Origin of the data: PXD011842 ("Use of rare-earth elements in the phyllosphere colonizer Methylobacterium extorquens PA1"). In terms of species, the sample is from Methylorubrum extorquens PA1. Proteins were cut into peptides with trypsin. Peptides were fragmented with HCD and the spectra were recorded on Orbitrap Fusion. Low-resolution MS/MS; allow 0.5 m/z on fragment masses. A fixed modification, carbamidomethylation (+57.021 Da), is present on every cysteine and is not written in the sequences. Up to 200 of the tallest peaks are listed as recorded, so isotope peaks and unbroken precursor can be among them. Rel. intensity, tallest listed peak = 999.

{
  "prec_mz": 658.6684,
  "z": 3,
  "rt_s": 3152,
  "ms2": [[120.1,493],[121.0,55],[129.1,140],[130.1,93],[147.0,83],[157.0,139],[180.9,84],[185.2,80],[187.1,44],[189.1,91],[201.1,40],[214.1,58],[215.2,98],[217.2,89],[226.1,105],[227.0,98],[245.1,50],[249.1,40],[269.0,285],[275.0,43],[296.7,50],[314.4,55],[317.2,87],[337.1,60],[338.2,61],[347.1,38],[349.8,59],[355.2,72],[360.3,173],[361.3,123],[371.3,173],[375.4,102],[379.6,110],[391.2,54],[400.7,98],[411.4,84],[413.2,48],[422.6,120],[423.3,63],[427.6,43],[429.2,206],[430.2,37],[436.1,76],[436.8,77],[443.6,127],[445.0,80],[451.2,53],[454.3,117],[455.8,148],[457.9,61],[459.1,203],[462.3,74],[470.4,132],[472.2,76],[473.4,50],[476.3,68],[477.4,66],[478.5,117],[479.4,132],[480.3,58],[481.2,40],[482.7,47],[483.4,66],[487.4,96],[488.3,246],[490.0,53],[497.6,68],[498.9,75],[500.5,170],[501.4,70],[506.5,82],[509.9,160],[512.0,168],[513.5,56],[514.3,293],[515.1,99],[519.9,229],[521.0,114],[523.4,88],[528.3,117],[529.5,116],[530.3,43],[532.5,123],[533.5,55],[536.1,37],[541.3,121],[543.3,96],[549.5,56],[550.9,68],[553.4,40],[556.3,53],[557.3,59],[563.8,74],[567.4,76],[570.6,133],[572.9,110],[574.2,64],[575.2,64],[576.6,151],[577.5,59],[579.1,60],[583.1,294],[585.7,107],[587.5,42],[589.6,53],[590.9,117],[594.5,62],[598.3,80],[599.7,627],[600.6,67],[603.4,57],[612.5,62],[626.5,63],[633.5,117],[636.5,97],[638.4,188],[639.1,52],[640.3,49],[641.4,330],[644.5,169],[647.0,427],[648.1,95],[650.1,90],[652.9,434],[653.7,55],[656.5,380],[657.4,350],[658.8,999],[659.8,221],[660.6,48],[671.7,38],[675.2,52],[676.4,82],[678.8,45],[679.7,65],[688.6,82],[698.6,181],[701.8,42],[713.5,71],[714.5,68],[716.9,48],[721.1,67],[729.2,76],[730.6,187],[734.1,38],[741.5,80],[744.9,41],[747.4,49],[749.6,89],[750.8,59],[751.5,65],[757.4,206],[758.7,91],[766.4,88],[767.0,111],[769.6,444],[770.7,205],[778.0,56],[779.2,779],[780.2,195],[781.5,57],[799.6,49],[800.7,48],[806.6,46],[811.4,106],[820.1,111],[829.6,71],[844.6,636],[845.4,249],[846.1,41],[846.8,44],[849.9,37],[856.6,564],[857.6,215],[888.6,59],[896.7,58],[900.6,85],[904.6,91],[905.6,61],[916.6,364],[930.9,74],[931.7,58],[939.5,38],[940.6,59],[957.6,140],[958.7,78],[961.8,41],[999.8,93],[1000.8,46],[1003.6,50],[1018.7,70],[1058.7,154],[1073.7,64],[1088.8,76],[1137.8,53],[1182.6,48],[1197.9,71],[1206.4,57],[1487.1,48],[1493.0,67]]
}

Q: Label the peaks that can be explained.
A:
- 856.6: y8
- 120.1: imm. F
- 769.6: b7
- 652.9: prec-18^3+
- 656.5: b6
- 916.6: b8
- 583.1: y16^3+
- 857.6: y8 13C
- 770.7: b7 13C
- 638.4: b6-18
- 698.6: y6
- 1058.7: y10
- 957.6: y9
- 479.4: y9^2+
- 454.3: y4
- 767.0: y14^2+
- 741.5: a7
- 958.7: y9 13C
- 829.6: b15^2+
- 751.5: b7-18
- 557.3: b5
- 349.8: y6^2+
- 781.5: y7-18
- 603.4: y11^2+
- 639.1: b12^2+
- 799.6: y7
- 939.5: y9-18

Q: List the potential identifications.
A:
  LDGRDVLFTTGTDEHGLK (confidence 0.99)

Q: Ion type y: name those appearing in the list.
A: y4, y6, y7, y8, y9, y10, y11, y14 and y16.

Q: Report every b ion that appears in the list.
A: b5, b6, b7, b8, b12 and b15.

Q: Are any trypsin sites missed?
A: Yes; the enzyme missed 1, after R4.

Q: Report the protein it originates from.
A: Methionine--tRNA ligase (metG, A0AAX3WCV8), residues 44 to 61.